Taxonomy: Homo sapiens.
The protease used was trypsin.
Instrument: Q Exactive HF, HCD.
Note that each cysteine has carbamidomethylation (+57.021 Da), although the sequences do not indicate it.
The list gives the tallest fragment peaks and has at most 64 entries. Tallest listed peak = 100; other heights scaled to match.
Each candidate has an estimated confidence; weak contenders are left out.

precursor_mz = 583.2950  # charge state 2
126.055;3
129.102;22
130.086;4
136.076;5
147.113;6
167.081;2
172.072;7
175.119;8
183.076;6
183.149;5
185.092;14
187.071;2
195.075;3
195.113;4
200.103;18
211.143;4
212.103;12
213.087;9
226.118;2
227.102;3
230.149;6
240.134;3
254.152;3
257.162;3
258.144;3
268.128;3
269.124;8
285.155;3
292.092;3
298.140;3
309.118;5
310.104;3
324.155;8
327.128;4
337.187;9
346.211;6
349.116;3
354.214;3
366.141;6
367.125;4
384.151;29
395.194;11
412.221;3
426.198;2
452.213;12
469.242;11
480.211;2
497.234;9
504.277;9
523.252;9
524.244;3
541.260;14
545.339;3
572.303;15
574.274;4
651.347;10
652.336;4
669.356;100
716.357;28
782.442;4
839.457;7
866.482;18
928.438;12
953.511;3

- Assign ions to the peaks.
  129.10 [y1-18] | 130.09 [y1-17] | 147.11 [y1] | 172.07 [internal NG] | 183.15 [internal LP-28] | 185.09 [a2] | 195.08 [b2-18] | 195.11 [internal PP] | 200.10 [internal AQ] | 211.14 [internal LP] | 212.10 [internal PN] | 213.09 [b2] | 227.10 [internal PE] | 257.16 [y2-18] | 258.14 [y2-17] | 269.12 [internal PNG] | 285.16 [internal NGL] | 298.14 [internal PEA] | 309.12 [b3-18] | 310.10 [b3-17] | 324.16 [internal PPE] | 327.13 [b3] | 346.21 [y3] | 366.14 [b4-18] | 367.13 [b4-17] | 384.15 [b4] | 395.19 [internal PPEA] | 426.20 [internal PEAQ] | 469.24 [a5] | 480.21 [b5-17] | 497.23 [b5] | 523.25 [internal PPEAQ] | 572.30 [y5] | 651.35 [y6-18] | 652.34 [y6-17] | 669.36 [y6] | 782.44 [y7] | 839.46 [y8] | 953.51 [y9]

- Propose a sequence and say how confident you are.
  DPNGLPPEAQK, 0.99

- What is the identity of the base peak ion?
  m/z 669.356, ion y6, the last 6 residues (PPEAQK), charge 1+.